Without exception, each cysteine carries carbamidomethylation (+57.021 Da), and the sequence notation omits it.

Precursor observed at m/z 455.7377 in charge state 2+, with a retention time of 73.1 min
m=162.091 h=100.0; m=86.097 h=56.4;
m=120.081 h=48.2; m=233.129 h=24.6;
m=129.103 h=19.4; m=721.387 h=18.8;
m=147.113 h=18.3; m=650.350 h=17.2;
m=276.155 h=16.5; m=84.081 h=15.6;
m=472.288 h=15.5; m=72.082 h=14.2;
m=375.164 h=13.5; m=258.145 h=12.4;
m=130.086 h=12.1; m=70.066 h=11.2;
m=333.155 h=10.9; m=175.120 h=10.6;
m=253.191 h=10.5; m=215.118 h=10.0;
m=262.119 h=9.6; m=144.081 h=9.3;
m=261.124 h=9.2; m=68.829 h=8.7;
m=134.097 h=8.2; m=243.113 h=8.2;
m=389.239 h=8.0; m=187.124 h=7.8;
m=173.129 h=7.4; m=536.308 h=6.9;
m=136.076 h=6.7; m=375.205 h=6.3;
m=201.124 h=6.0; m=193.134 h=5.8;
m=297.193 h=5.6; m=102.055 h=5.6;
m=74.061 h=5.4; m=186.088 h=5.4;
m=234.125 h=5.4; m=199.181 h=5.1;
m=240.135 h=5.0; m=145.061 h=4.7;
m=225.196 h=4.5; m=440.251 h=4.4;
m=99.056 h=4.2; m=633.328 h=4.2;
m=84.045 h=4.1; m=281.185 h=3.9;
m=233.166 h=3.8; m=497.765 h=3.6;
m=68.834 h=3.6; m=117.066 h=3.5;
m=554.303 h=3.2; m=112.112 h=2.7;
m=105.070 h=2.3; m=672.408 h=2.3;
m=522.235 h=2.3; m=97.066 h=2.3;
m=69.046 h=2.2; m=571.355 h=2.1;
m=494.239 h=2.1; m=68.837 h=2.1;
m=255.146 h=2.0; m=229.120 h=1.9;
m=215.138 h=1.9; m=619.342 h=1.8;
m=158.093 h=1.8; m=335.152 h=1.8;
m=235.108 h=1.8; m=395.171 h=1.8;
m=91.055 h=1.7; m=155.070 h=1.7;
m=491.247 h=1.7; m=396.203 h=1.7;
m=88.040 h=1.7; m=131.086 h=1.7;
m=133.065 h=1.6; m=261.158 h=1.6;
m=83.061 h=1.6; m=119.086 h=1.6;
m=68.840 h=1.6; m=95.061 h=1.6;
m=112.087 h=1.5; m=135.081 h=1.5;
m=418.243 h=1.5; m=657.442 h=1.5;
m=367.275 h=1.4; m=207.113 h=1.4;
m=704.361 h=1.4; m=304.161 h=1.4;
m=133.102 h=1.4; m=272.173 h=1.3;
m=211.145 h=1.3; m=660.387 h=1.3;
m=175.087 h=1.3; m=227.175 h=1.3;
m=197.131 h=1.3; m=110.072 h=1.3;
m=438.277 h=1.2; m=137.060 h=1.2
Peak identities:
y1: 147.113
y2: 276.155
y3: 389.239
y4: 536.308
y5: 650.350
y6: 721.387
b2: 261.124
b3: 375.164
b4: 522.235
y1-18: 129.103
y1-17: 130.086
y2-18: 258.145
y5-17: 633.328
y6-17: 704.361
b2-18: 243.113
a1: 162.091
a2: 233.129
a4: 494.239
AN-28 internal: 158.093
AN internal: 186.088
FI-28 internal: 233.166
NF-28 internal: 234.125
FI internal: 261.158
NF internal: 262.119
ANF internal: 333.155
NFI internal: 375.205
imm E-18: 84.045
imm K-17: 84.081
imm L/I: 86.097
imm E: 102.055
imm F: 120.081
Matches:
* [Acetyl]-FANFIEK, probability 90%
Modified residues: acetylation on the N-terminus | Chemical formula: C44H63N9O12 | Theoretical neutral mass: 909.4596 Da | Error: +1.3 ppm | Matched intensity: 64% | Bond coverage: 6 of 6 | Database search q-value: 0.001 | Precursor neutral mass: 909.461 Da

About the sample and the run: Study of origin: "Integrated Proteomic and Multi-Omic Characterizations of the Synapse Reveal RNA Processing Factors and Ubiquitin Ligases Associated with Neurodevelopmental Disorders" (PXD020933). The study covers Homo sapiens and Mus musculus. Experimental condition: strain: hiPSC-derived induced neurons; material: induced neurons; time: 3 weeks; extract: postsynaptic density fraction. The digesting enzyme was trypsin. Fragmentation by HCD; spectra measured on Q Exactive.